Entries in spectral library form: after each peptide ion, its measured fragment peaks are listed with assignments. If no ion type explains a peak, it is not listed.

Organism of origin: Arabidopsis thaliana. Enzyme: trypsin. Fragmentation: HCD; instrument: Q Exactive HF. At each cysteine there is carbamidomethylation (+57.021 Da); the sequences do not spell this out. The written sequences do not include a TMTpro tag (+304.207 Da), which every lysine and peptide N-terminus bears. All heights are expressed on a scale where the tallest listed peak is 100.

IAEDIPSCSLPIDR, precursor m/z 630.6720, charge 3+
102.055 27 immonium E
175.119 68 y1
305.214 32 intact tag
418.298 28 b1
489.335 16 b2
500.282 34 y4
613.367 12 y5
618.378 13 b3
700.397 17 y6
733.405 100 b4
846.487 20 b5
860.428 16 y7
947.462 33 y8
1044.515 26 y9
Confidence: 99%

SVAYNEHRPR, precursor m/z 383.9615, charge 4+
110.072 3 immonium H
112.087 19 immonium R-NH3
136.076 13 immonium Y
157.109 6 y1-H2O
158.093 34 y1-NH3
175.119 100 y1
272.173 3 y2
283.170 4 y4^2+
305.215 8 intact tag
364.252 6 a1
392.246 47 b1
404.712 3 y6^2+
486.243 4 y7^2+
491.315 4 b2
521.762 5 y8^2+
562.350 2 b3
Confidence: 99%

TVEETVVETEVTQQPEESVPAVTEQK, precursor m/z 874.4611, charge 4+
101.071 10 immonium Q
102.055 11 immonium E
141.102 11 int PA-CO
169.097 51 int PA
199.107 13 int PE-CO
201.124 10 int TV
203.102 9 int ET-CO
213.087 21 int ET-H2O
227.103 27 int PE
229.119 15 int VE
230.114 16 int TQ
231.098 17 int ET
257.124 12 int QQ
268.165 20 int VPA
305.214 10 intact tag
312.155 30 int ETV-H2O
330.166 11 int ETV
338.134 9 int PEE-H2O
356.144 42 int PEE
358.171 13 int TQQ
369.212 8 int PAVT
443.176 18 int PEES
451.319 76 y1
505.328 18 b2
538.817 29 y7^2+
542.244 13 int PEESV
562.350 19 y2-NH3
579.378 61 y2
634.373 15 b3
708.419 29 y3
763.415 28 b4
809.467 55 y4
846.449 32 b5-H2O
864.461 62 b5
908.538 14 y5
945.518 14 b6-H2O
963.529 83 b6
1062.597 44 b7
1076.623 100 y7
Confidence: 99%